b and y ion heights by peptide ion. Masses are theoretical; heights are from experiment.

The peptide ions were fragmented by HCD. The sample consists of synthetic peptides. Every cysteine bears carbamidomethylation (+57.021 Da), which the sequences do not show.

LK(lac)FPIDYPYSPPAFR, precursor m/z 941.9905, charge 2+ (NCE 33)
175.1190	153	y1
314.2074	999	b2
322.1874	32	y2
393.2245	18	y3
461.2758	234	b3
490.2773	20	y4
587.3300	280	y5
674.3621	100	y6
697.3555	33	b11++
711.8563	26	y12++
785.3904	28	y13++
837.4254	81	y7
934.4781	821	y8
1097.5415	647	y9
1212.5684	297	y10
1325.6525	95	y11
1422.7052	849	y12
1569.7737	360	y13

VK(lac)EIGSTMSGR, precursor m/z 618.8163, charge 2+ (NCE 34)
175.1190	73	y1
232.1404	18	y2
300.1918	373	b2
319.1725	36	y3
404.7027	2	y8++
429.2344	294	b3
450.2129	32	y4
503.2497	5	b9++
542.3184	12	b4
551.2606	69	y5
569.2820	43	y10++
599.3399	3	b5
638.2927	99	y6
695.3141	625	y7
808.3982	542	y8
918.4601	8	b8
937.4407	999	y9
1137.5569	65	y10

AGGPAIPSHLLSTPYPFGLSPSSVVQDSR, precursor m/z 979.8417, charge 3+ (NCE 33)
175.1190	390	y1
262.1510	338	y2
283.1401	92	b4
354.1772	154	b5
467.2613	242	b6
487.7487	105	y9++
505.2365	89	y4
604.3049	128	y5
738.3781	183	y14++
790.4053	80	y7
877.4374	121	y8
974.4902	999	y9
1014.5731	110	b11
1061.5222	719	y10
1101.6051	97	b12
1174.6062	116	y11
1202.6528	137	b13
1231.6277	564	y12
1462.7689	226	b15
1475.7489	391	y14

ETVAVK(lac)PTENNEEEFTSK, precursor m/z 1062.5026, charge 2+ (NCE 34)
147.1128	140	y1
231.0975	242	b2
234.1448	250	y2
330.1660	525	b3
335.1925	253	y3
401.2031	747	b4
482.2609	298	y4
500.2715	148	b5
611.3035	132	y5
740.3461	167	y6
983.4316	155	y8
1424.6176	999	y12
1624.7336	151	y13

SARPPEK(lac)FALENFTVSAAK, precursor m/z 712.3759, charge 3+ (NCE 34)
147.1128	999	y1
158.0924	310	b3++
159.0764	95	b2
218.1499	203	y2
289.1870	94	y3
376.2191	316	y4
419.7245	349	b7++
475.2875	160	y5
493.2587	208	b8++
528.7773	356	b9++
576.3351	622	y6
585.3193	102	b10++
638.3256	322	b6
723.4036	228	y7
837.4465	325	y8
838.4418	556	b7
966.4891	401	y9
985.5101	218	b8
1056.5472	459	b9
1079.5731	113	y10
1169.6313	107	b10
1298.6740	135	b11

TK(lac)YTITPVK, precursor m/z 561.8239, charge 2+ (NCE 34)
147.1128	365	y1
246.1812	52	y2
302.1711	484	b2
343.2340	765	y3
444.2816	263	y4
465.2344	119	b3
511.3000	47	y8++
557.3657	66	y5
566.2820	52	b4
658.4134	331	y6
821.4767	999	y7
877.4666	42	b7

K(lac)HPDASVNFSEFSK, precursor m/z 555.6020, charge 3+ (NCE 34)
147.1128	120	y1
234.1448	233	y2
275.6346	27	b4++
311.1532	11	b5++
338.1823	999	b2
354.6692	32	b6++
372.6818	23	y6++
381.2133	272	y3
429.7032	8	y7++
435.2350	12	b3
461.2249	9	b8++
510.2558	166	y4
534.7591	9	b9++
550.2620	121	b4
597.2878	517	y5
621.2991	245	b5
708.3311	577	b6
744.3563	324	y6
807.3995	155	b7
858.3992	418	y7
921.4424	174	b8
957.4677	17	y8

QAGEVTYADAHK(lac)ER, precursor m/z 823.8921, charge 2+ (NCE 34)
175.1190	232	y1
200.1030	173	b2
257.1244	66	b3
304.1616	82	y2
386.1670	190	b4
449.7225	24	y7++
485.2354	47	b5
504.2776	171	y3
531.2542	57	y8++
581.7780	88	y9++
586.2831	11	b6
631.3122	37	y10++
641.3365	188	y4
712.3737	689	y5
724.3442	46	y12++
759.8628	25	y13++
827.4006	373	y6
898.4377	619	y7
935.4105	12	b9
1061.5011	662	y8
1162.5487	999	y9
1261.6172	370	y10
1390.6598	67	y11
1447.6812	282	y12
1518.7183	41	y13

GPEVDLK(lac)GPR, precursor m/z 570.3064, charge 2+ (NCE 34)
155.0815	434	b2
175.1190	125	y1
272.1717	60	y2
284.1241	529	b3
329.1932	313	y3
383.1925	30	b4
498.2195	33	b5
529.3093	210	y4
541.7957	72	y9++
611.3035	12	b6
642.3933	350	y5
757.4203	999	y6
811.4196	14	b7
856.4887	637	y7
985.5313	432	y8